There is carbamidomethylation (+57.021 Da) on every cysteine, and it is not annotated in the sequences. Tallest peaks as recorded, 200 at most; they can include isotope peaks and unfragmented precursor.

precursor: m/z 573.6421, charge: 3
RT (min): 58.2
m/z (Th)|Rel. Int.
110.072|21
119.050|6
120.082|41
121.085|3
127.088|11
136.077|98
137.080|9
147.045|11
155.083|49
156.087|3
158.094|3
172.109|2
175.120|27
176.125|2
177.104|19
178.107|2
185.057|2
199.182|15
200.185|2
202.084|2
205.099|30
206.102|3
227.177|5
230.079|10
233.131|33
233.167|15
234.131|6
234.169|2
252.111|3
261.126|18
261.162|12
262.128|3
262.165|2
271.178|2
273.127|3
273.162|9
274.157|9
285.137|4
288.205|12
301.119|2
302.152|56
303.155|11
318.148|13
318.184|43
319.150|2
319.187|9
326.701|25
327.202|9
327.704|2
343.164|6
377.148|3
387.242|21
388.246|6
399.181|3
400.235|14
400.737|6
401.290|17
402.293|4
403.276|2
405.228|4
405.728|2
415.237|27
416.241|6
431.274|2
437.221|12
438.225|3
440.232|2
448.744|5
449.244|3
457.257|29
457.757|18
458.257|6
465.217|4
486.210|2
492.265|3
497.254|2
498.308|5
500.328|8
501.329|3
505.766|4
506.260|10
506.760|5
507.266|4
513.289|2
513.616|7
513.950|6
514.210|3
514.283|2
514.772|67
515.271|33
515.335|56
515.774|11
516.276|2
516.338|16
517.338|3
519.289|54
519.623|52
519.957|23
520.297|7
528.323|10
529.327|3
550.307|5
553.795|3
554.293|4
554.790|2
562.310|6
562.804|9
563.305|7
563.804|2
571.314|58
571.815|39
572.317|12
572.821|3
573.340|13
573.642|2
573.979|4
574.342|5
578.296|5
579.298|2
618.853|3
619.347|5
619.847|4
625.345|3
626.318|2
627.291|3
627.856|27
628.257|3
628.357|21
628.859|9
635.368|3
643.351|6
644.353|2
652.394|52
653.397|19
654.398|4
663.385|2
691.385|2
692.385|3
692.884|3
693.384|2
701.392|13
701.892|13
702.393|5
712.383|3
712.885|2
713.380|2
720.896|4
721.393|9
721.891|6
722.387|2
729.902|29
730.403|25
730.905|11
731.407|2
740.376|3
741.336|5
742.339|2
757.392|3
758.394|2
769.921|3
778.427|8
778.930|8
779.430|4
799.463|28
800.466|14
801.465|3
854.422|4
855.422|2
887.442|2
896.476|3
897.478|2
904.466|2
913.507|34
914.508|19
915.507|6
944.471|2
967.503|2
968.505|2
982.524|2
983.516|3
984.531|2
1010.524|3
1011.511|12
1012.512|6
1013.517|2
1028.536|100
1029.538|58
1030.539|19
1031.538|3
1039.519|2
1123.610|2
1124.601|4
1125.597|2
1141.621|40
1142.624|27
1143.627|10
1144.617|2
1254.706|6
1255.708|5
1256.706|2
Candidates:
* YPGFLLN[+0.9840]NFHNLLR	0.99
Molecular formula: C82H119N21O20; Theoretical neutral mass: 1717.8940 Da; Error: +6.1 ppm; Intensity explained: 89%; Taxon: Homo sapiens; Observed mass: 1717.904 Da; Residues whose order the peaks leave open: none
Peaks accounted for: 1028.536 y8, 136.077 imm Y, 514.772 y8 2+, 1029.538 y8 isotope, 571.314 y9 2+, 515.335 y4, 302.152 PGF internal, 519.289 y13 3+, 519.623 y13 3+ isotope, 652.394 y5, 155.083 PG internal, 318.184 y5-NH3 2+, 120.082 imm F, 1141.621 y9, 571.815 y9 2+ isotope, 913.507 y7, 233.131 a2, 515.271 y8 2+ isotope, 205.099 GF internal, 729.902 y12 2+, 457.257 y7 2+, 799.463 y6, 175.120 y1, 1142.624 y9 isotope, 415.237 PGFL internal, 627.856 y10 2+, 730.403 y12 2+ isotope, 326.701 y5 2+, 519.957 y13 3+ 2nd isotope, 110.072 imm H, 628.357 y10 2+ isotope, 914.508 y7 isotope, 177.104 GF-CO internal, 1030.539 y8 2nd isotope, 653.397 y5 isotope, 261.126 b2, 457.757 y7 2+ isotope, 401.290 y3, 516.338 y4 isotope, 233.167 FL-CO internal, 199.182 LL-CO internal, 800.466 y6 isotope, 400.235 y6 2+, 701.392 y11 2+, 318.148 b3, 701.892 y11 2+ isotope, 288.205 y2, 572.317 y9 2+ 2nd isotope, 261.162 FL internal, 437.221 a4, 1011.511 y8-NH3, 730.905 y12 2+ 2nd isotope, 515.774 y8 2+ 2nd isotope, 127.088 PG-CO internal, 303.155 PGF internal isotope, 506.260 y8-NH3 2+, 528.323 PGFLL internal, 230.079 N[+0.9840]N internal, 1143.627 y9 2nd isotope, 721.393 y12-NH3 2+, 562.804 y9-NH3 2+, 628.859 y10 2+ 2nd isotope, 137.080 imm Y isotope, 327.202 y5 2+ isotope, 778.427 y13 2+, 778.930 y13 2+ isotope, 520.297 y13 3+ 3rd isotope, 563.305 y9-NH3 2+ isotope, 1254.706 y10, 915.507 y7 2nd isotope, 458.257 y7 2+ 2nd isotope, 643.351 PGFLLN[+0.9840] internal, 400.737 y6 2+ isotope, 1012.512 y8-NH3 isotope, 416.241 PGFL internal isotope, 343.164 LN[+0.9840]N internal, 721.891 y12-NH3 2+ isotope, 234.131 a2 isotope, 702.393 y11 2+ 2nd isotope, 619.347 y10-NH3 2+, 227.177 LL internal, 498.308 y4-NH3, 448.744 y7-NH3 2+, 1255.708 y10 isotope, 578.296 b5, 550.307 a5, 506.760 y8-NH3 2+ isotope, 619.847 y10-NH3 2+ isotope, 779.430 y13 2+ 2nd isotope, 465.217 b4, 1124.601 y9-NH3, 573.979 parent 3+ isotope, 285.137 FH internal, 507.266 y8-NH3 2+ 2nd isotope, 402.293 y3 isotope, 654.398 y5 2nd isotope, 206.102 GF internal isotope, 529.327 PGFLL internal isotope, 156.087 PG internal isotope, 121.085 imm F isotope, 438.225 a4 isotope, 635.368 y5-NH3, 262.128 b2 isotope, 1031.538 y8 3rd isotope, 801.465 y6 2nd isotope, 572.821 y9 2+ 3rd isotope, 252.111 HN internal, 449.244 y7-NH3 2+ isotope, 399.181 NFH internal, 514.210 N[+0.9840]NFH internal, 692.884 y11-NH3 2+, 769.921 y13-NH3 2+, 158.094 y1-NH3, 896.476 y7-NH3, 517.338 y4 2nd isotope, 377.148 N[+0.9840]NF internal, 234.169 FL-CO internal isotope, 722.387 y12-NH3 2+ 2nd isotope, 271.178 y2-NH3, 573.642 parent 3+, 1125.597 y9-NH3 isotope, 731.407 y12 2+ 3rd isotope, 319.150 b3 isotope, 1256.706 y10 2nd isotope, 1013.517 y8-NH3 2nd isotope, 262.165 FL internal isotope, 644.353 PGFLLN[+0.9840] internal isotope, 691.385 b6, 693.384 y11-NH3 2+ isotope, 200.185 LL-CO internal isotope, 178.107 GF-CO internal isotope, 563.804 y9-NH3 2+ 2nd isotope, 327.704 y5 2+ 2nd isotope, 579.298 b5 isotope, 897.478 y7-NH3 isotope, 202.084 N[+0.9840]N-CO internal, 176.125 y1 isotope, 516.276 y8 2+ 3rd isotope

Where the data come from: The biological material was derived from Homo sapiens. The proteins were cleaved with trypsin. Method used for fragmentation: HCD.